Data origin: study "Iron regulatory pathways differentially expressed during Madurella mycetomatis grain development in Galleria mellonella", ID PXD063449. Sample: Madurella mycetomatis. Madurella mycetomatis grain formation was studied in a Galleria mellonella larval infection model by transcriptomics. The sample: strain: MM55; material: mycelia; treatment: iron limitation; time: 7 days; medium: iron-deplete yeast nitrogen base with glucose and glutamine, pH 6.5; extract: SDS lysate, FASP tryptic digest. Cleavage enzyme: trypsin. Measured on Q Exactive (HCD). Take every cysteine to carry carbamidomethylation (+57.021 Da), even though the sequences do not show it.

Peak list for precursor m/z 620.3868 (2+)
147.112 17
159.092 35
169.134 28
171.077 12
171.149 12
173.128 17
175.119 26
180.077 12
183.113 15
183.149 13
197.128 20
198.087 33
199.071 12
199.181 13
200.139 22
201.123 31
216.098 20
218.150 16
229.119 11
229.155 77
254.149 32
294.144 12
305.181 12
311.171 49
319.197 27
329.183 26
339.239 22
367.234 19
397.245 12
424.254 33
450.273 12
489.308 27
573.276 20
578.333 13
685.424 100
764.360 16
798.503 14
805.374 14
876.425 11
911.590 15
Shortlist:
#1 QSILIPVGLTAK (very high)
Modifications: none | Chemical formula: C57H102N14O16 | Precursor mass error: -0.6 ppm | Matched intensity: 58% | Bond coverage: 8 of 11 | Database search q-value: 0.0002 | Protein match: proline--tRNA ligase (MMYC01_207173, A0A175VYC2) | Taxon: Madurella mycetomatis | Order not shown by the fragments: Q1-S2, P6-V7, G8-L9
Matched peaks: y1 (147.112), y2 (218.150), y3 (319.197), y5 (489.308), y7 (685.424), y8 (798.503), y9 (911.590), b2 (216.098), b3 (329.183), y2-H2O (200.139), y2-NH3 (201.123), b2-H2O (198.087), b2-NH3 (199.071), b3-H2O (311.171), b4-H2O (424.254), internal PV-CO (169.134), internal PV (197.128), internal PVG (254.149), internal IPVG (367.234)